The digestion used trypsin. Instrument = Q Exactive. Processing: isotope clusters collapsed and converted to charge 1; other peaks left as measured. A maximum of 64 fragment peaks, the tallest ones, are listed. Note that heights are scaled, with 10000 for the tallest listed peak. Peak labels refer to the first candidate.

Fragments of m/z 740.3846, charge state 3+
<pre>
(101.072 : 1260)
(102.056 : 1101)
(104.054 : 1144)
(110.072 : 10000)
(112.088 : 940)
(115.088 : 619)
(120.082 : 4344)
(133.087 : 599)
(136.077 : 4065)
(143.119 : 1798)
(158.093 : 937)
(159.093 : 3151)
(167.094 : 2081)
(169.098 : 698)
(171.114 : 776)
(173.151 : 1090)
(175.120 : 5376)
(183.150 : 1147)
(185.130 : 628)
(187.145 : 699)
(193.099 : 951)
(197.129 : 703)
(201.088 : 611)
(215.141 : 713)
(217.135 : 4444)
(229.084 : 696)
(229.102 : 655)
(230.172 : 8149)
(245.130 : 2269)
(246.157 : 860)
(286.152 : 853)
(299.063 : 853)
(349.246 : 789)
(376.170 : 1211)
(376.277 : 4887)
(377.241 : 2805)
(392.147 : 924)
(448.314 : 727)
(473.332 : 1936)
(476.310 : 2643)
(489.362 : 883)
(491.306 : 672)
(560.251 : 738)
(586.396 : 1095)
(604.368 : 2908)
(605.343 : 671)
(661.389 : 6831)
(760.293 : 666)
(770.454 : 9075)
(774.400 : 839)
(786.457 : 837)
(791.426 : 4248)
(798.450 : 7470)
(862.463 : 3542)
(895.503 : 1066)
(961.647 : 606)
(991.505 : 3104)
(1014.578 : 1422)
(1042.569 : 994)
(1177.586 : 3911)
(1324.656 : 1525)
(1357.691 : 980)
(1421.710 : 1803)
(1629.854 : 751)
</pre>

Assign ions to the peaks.
110.07: imm. H | 770.45: a5 | 230.17: whole tag | 798.45: b5 | 661.39: b4 | 175.12: y1 | 217.14: int. PF-CO | 120.08: imm. F | 791.43: y6 | 1177.59: y9 | 862.46: y7 | 159.09: imm. W | 991.51: y8 | 604.37: b3 | 377.24: b1 | 476.31: b2 | 245.13: int. PF | 1421.71: y11 | 1324.66: y10 | 1014.58: a7 | 101.07: imm. Q | 376.17: int. PMF | 104.05: imm. M | 102.06: imm. E | 895.50: b6 | 1042.57: b7 | 1357.69: b9 | 112.09: imm. R-NH3 | 158.09: y1-NH3 | 286.15: y2-NH3 | 774.40: y6-NH3 | 349.25: a1 | 560.25: int. PFWE | 448.31: a2 | 169.10: int. AP | 229.10: int. PM | 201.09: int. EA

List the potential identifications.
* [TMT6plex]-FVQGHPFWEAPMFLQR, 0.99